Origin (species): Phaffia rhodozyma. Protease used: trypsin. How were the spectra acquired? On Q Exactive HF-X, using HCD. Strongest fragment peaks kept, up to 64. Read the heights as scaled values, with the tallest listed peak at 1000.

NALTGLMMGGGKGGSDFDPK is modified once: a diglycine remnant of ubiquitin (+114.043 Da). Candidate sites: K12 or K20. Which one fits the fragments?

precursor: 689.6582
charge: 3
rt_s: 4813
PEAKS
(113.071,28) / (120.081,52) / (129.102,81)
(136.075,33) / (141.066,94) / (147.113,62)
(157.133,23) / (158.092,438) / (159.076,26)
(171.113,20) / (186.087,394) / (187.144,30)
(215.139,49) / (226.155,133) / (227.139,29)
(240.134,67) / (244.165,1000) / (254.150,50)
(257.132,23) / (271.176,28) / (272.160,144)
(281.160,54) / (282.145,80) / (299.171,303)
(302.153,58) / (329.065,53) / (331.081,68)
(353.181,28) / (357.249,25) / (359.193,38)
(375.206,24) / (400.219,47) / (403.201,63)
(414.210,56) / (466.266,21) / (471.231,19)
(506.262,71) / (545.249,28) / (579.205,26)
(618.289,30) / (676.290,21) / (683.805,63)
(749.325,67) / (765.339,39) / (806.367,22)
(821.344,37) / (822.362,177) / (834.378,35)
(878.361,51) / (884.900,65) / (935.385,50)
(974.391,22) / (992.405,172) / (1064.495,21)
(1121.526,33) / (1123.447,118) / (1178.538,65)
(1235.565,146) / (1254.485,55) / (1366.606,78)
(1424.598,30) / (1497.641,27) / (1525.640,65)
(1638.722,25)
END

It sits on K12: NALTGLMMGGGK(gg)GGSDFDPK. It is K12, and not K20, that fits y(1)+ at 147.113, y(2)+ at 244.165 and y(4)+ at 506.262.

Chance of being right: 0.99
Fragment annotation:
- 120.08: Imm-F
- 129.10: y(1)-H2O+
- 141.07: int TG-H2O
- 147.11: y(1)+
- 158.09: a(2)+
- 159.08: int TG
- 171.11: int GL
- 186.09: b(2)+
- 187.14: int LT-CO
- 215.14: int LT
- 226.16: y(2)-H2O+
- 227.14: y(2)-NH3+
- 244.17: y(2)+
- 254.15: int LTG-H2O
- 271.18: a(3)+
- 272.16: int LTG
- 281.16: b(3)-H2O+
- 282.15: b(3)-NH3+
- 299.17: b(3)+
- 302.15: int GLM
- 359.19: y(3)+
- 400.22: b(4)+
- 403.20: int TGLM
- 414.21: int GGGK(gg)
- 506.26: y(4)+
- 618.29: y(12)++
- 683.81: y(13)++
- 749.33: y(14)++
- 765.34: y(7)+
- 822.36: y(8)+
- 834.38: y(16)++
- 884.90: y(17)++
- 1064.50: y(9)+
- 1121.53: y(10)+
- 1178.54: y(11)+
- 1235.57: y(12)+
- 1366.61: y(13)+
- 1497.64: y(14)+